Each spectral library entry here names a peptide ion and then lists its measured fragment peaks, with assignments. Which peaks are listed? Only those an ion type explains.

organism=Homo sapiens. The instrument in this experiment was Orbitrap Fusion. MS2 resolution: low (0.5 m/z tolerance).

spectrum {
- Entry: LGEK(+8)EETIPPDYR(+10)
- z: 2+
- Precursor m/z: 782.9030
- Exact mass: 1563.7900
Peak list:
    136.06|25 immonium Y
    185.11|29 y1+
    348.17|100 y2+
    633.23|18 y10++
    639.35|16 y5-H2O+
    657.29|94 y5+
    658.30|26 y5+ isotope
    694.29|16 b6+
    770.38|22 y6+
    777.29|16 b7-H2O+
    795.34|17 b7+
    871.40|29 y7+
    872.43|16 y7+ isotope
    890.45|20 b8-H2O+
    908.37|21 b8+
    987.45|42 b9-H2O+
    1000.47|31 y8+
    1129.46|36 y9+
}
Assignment confidence: confident, 99%

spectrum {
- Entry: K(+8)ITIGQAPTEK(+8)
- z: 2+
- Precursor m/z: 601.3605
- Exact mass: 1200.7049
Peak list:
    137.13|100 y1-H2O+
    155.02|12 y1+
    222.19|8 a2+
    232.14|10 b2-H2O+
    250.17|9 b2+
    266.13|7 y2-H2O+
    284.11|10 y2+
    464.17|14 y4-H2O+ or b4+
    482.22|46 y4+
    483.20|9 y4+ isotope
    553.26|17 y5+
    592.39|8 precursor-H2O++
    738.35|31 y7+
    739.34|10 y7+ isotope
    851.39|11 y8+
    852.41|6 y8+ isotope
    952.48|54 y9+
    953.47|24 y9+ isotope
    1065.54|11 y10+
}
Assignment confidence: confident, 99%